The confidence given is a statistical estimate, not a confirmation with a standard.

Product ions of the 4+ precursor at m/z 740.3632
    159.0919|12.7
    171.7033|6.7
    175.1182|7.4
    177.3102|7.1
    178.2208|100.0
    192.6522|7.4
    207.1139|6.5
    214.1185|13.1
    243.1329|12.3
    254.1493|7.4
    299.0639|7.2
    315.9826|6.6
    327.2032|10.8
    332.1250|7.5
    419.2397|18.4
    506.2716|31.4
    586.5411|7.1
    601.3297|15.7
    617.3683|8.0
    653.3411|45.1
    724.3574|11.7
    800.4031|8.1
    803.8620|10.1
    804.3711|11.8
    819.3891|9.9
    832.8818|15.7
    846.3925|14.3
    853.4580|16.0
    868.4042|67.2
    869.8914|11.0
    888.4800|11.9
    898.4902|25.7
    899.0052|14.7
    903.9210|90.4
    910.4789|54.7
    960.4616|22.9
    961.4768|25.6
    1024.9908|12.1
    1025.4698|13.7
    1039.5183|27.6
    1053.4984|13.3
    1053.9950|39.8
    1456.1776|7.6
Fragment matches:
175.1182: y1 +R
419.2397: y3 +PF
506.2716: y4 +S
653.3411: y5 +F
853.4580: y7 +LS
910.4789: y8 +G
1039.5183: y9 +E
832.8818: b12 2+
868.4042: b13 2+ +A
903.9210: b14 2+ +A
960.4616: b15 2+ +L
1024.9908: b16 2+ +E
1053.4984: b17 2+ +G
243.1329: int. LE
159.0919: immonium W
Match: HK[+114.0429]DAWRQPEDTWAALEGLSFSPFR (probable)
Mods: a diglycine remnant of ubiquitin on K2
Matched intensity: 51%
Bonds covered: 10 of 23
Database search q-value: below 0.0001
Organism: Homo sapiens
Residues whose order the peaks leave open: H1-W12, L18-S19, P22-F23

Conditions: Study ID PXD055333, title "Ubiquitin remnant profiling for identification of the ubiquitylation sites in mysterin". Sample species: Homo sapiens. Experimental condition: strain: HEK293T; material: cells; genotype: mysterin RZ finger mutant (H4509A) overexpression; extract: K-ε-GG ubiquitin remnant peptide enrichment. enzyme=trypsin. Instrument used: Orbitrap Fusion Lumos. Fragmentation used: HCD.